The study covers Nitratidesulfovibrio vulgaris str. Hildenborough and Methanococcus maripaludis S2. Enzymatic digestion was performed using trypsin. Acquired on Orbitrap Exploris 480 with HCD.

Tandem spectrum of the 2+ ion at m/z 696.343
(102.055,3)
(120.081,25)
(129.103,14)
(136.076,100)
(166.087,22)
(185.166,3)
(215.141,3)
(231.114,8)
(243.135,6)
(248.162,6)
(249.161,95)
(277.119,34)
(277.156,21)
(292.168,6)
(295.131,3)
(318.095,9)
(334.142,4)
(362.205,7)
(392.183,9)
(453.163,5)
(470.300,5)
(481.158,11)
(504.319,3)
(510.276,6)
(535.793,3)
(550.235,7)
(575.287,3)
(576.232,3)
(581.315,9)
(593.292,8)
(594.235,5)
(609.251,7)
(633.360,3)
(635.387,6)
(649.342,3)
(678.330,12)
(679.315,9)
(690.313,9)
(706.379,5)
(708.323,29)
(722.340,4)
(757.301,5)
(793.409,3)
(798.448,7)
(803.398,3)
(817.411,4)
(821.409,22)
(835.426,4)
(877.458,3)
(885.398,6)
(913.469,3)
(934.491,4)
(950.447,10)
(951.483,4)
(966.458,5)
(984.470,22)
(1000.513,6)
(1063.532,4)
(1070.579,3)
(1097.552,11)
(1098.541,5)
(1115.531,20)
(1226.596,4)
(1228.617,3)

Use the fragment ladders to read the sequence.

The 2+ precursor ion, m/z 696.343, has neutral mass 1390.671 Da.

y ladder from the C-terminus, baseline water + proton = 19.018:
y1 166.087: +147.069 = F
y2 295.131: +129.044 = E
y 635.387: +340.256 = a gap, not read here
y 798.448: +163.061 = Y
y 913.469: +115.021 = D
y 1000.513: +87.044 = S
y 1115.531: +115.018 = D
y 1228.617: +113.086 = L/I
Gap from the last y ion to MH+: 163.06 = Y

Stepping through the b ions from the N-terminus, beginning from a proton (1.007):
b2 277.156: +276.149 = possibly L/I + Y (order not shown)
b3 392.183: +115.027 = D
b5 594.235: +202.052 = possibly D + S (order not shown)
b6 757.301: +163.066 = Y
b7 885.398: +128.097 = K
b8 984.470: +99.072 = V
b9 1097.552: +113.082 = L/I
b10 1226.596: +129.044 = E
Mass difference, last b ion to MH+ minus H2O: 147.07 = F

Spectrum assigned to YLDSDYKVIEF (calc. 1390.666 Da). Caveat: nothing in these steps tells L from I.

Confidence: 0.99
Ions assigned: 102.06: immonium E; 120.08: immonium F; 136.08: immonium Y; 166.09: y1; 215.14: IE-CO internal; 243.14: IE internal; 249.16: a2; 277.12: y2-H2O; 277.16: b2; 292.17: YK internal; 295.13: y2; 318.10: DSD internal; 392.18: b3; 470.30: KVIE internal; 481.16: DSDY internal; 504.32: YKVI internal; 576.23: b5-H2O; 594.24: b5; 635.39: y5; 757.30: b6; 798.45: y6; 885.40: b7; 913.47: y7; 966.46: b8-H2O; 984.47: b8; 1000.51: y8; 1097.55: b9; 1115.53: y9; 1226.60: b10; 1228.62: y10